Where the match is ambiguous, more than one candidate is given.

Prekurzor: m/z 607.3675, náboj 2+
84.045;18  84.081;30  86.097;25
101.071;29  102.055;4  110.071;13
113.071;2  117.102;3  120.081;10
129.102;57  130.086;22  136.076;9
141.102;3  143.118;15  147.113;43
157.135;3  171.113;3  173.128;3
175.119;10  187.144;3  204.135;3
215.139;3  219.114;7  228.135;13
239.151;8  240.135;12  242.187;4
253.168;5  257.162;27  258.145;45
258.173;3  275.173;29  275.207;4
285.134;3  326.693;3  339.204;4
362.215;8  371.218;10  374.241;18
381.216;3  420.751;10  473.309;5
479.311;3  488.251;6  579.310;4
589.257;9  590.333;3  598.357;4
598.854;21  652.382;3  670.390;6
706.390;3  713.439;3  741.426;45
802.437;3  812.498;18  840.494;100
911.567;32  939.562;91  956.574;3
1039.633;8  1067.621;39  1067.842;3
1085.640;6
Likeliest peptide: IRE(+57.02)LTAVVQK [65%] or (+57.02)-IRELTAVVQK [15%]
Labelled peaks, assuming the first: 840.494 [b7] | 939.562 [b8] | 129.102 [y1-H2O] | 258.145 [y2-NH3] | 741.426 [b6] | 147.113 [y1] | 1067.621 [b9] | 911.567 [a8] | 84.081 [K-NH3 immonium] | 275.173 [y2] | 101.071 [Q immonium] | 257.162 [y2-H2O] | 86.097 [L/I immonium] | 130.086 [y1-NH3] | 598.854 [precursor-NH3++] | 812.498 [a7] | 374.241 [y3] | 84.045 [Q-NH3 immonium] | 143.118 [internal-AV-CO] | 228.135 [internal-VQ] | 371.218 [b6++] | 420.751 [b7++] | 1039.633 [a9] | 362.215 [b6-H2O++] | 670.390 [b5] | 473.309 [y4] | 253.168 [b2-NH3] | 598.357 [precursor-H2O++] | 215.139 [internal-LT] | 171.113 [internal-AV] | 326.693 [b5-H2O++] | 187.144 [internal-LT-CO] | 652.382 [b5-H2O]

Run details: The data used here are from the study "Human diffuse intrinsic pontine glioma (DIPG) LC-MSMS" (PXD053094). The sample was prepared from Homo sapiens. The digesting enzyme was trypsin. The peptide ions were fragmented by HCD; the mass spectrometer was Q Exactive HF.